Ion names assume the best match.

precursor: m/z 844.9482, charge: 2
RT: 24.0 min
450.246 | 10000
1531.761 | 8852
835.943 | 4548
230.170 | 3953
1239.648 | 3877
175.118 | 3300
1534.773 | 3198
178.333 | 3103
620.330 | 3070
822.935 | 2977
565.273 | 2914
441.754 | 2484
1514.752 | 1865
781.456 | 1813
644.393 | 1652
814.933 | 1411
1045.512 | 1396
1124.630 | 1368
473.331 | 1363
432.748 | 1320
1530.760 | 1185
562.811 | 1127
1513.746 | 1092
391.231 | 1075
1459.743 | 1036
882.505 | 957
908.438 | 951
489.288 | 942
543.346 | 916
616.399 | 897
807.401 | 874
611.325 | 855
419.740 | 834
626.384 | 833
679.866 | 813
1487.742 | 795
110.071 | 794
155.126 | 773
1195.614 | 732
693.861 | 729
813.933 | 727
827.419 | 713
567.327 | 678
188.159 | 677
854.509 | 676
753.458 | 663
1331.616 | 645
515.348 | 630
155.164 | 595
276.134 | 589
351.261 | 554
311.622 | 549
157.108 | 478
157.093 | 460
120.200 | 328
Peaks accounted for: 110.071 is imm. H | 157.108 is y1-18 | 175.118 is y1 | 230.170 is intact tag | 276.134 is int FQ | 432.748 is b6-18(2+) | 441.754 is b6(2+) | 450.246 is y3 | 489.288 is b7-18(2+) | 515.348 is a3 | 543.346 is b3 | 562.811 is b8(2+) | 565.273 is y4 | 611.325 is b9-18(2+) | 616.399 is a4 | 620.330 is b9(2+) | 626.384 is b4-18 | 644.393 is b4 | 693.861 is b10(2+) | 753.458 is a5 | 781.456 is b5 | 807.401 is y6 | 835.943 is prec-18(2+) | 854.509 is a6 | 882.505 is b6 | 908.438 is y7 | 1045.512 is y8 | 1124.630 is b8 | 1239.648 is b9 | 1331.616 is y11 | 1514.752 is b11
Leading candidate: [TMT6plex]-KGQTHTLEDFQR
ID confidence: 85%
Also possible: K[TMT6plex]GQTHTLEDFQR, 10%
Modified residues: a TMT 6/10/11-plex tag on the N-terminus | Molecular formula: C70[13C]4H118N21[15N]O23 | Calculated monoisotopic mass: 1687.8845 Da | Error: -1.6 ppm | Protein: 3-hydroxyacyl-CoA dehydrogenase type-2 (HSD17B10, Q99714) | Location: 105-116 | Protein's organism: Homo sapiens | Precursor neutral mass: 1687.882 Da

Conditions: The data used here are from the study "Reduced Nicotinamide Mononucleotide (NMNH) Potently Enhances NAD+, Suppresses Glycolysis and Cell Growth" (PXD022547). Organism: Homo sapiens. Sample details: material: cultured cells. The proteins had been digested by trypsin. Fragment spectra were generated by HCD and measured on Orbitrap Fusion Lumos.